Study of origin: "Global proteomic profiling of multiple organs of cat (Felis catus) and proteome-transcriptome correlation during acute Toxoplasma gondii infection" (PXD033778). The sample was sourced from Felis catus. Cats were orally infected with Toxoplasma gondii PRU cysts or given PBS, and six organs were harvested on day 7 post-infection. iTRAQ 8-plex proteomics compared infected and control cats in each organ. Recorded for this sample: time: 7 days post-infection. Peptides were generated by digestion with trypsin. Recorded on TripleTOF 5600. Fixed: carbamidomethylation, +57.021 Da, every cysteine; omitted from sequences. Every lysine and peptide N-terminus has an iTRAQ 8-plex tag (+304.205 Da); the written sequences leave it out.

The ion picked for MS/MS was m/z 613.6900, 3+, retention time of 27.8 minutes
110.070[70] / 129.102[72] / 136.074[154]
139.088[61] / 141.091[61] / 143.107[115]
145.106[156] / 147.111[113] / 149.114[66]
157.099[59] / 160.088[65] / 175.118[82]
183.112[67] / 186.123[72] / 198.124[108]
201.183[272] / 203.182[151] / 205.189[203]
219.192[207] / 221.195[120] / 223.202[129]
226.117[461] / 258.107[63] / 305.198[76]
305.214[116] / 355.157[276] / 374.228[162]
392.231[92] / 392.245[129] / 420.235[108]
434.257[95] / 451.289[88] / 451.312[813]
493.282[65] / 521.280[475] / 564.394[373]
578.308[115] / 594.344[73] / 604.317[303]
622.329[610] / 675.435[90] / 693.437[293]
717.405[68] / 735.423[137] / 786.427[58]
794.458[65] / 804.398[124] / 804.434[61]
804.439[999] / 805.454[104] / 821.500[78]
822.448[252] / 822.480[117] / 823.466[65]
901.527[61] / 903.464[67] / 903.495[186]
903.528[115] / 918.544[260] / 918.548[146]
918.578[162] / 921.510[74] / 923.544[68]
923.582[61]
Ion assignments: 451.312 (y1 +K) | 564.394 (y2 +I) | 693.437 (y3 +E) | 821.500 (y4 +Q) | 918.548 (y5 +P) | 392.245 (b1 +S) | 521.280 (b2 +E) | 622.329 (b3 +T) | 735.423 (b4 +I) | 822.448 (b5 +S) | 921.510 (b6 +V) | 675.435 (y3-H2O) | 901.527 (y5-NH3) | 604.317 (b3-H2O) | 717.405 (b4-H2O) | 804.439 (b5-H2O) | 903.495 (b6-H2O) | 493.282 (a2) | 594.344 (a3) | 226.117 (internal-PQ) | 258.107 (internal-QE) | 355.157 (internal-PQE)
Suggested sequence: SETISVPQEIK (confidence 99%)
Elemental formula: C67[13C]14H139N19[15N]2O26
Theoretical neutral mass: 1838.0611 Da
Share of listed intensity explained: 57%
Order not fixed by the main ion series: none